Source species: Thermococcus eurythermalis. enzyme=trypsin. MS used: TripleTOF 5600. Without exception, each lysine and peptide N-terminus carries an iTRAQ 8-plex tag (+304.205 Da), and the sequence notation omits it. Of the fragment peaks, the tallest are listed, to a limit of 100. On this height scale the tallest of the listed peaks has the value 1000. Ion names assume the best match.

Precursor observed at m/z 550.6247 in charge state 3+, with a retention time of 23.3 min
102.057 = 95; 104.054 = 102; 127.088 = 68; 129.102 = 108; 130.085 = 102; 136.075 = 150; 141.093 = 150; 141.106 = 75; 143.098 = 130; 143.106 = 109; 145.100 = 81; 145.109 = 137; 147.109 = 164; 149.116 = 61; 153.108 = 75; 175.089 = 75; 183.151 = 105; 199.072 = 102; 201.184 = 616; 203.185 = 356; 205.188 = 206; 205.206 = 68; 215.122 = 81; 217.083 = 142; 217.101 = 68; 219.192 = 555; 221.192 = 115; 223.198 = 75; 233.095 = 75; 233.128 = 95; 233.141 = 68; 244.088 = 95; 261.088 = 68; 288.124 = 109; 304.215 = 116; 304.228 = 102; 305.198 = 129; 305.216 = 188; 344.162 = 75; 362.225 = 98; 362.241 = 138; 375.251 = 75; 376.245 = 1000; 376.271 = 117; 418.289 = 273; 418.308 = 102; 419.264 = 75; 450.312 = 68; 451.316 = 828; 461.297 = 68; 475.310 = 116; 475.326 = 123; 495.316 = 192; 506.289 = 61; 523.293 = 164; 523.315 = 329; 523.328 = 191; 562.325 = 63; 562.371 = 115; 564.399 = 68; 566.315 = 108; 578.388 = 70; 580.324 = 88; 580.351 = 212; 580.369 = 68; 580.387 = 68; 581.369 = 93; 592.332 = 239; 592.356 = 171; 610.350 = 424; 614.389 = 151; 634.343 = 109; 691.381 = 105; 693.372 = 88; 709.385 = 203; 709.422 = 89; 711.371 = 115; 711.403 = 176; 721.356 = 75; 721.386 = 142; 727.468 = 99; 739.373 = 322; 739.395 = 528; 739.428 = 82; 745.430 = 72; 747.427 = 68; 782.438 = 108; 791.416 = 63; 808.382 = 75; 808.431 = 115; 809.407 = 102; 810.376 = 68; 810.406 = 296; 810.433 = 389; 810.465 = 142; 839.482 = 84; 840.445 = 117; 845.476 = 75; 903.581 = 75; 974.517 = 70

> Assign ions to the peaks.
451.316 y1 | 580.369 y2 | 709.422 y3 | 840.445 y4 | 376.245 b1 | 523.315 b2 | 610.350 b3 | 739.395 b4 | 810.433 b5 | 691.381 y3-H2O | 592.332 b3-H2O | 721.386 b4-H2O | 495.316 a2 | 711.403 a4 | 782.438 a5 | 288.124 int SEA | 102.057 imm E | 104.054 imm M | 305.216 intact tag

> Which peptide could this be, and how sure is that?
AFSEAMEEK
Confidence: 99%

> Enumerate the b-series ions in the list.
b1, b2, b3, b4 and b5.

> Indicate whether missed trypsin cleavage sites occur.
It has none.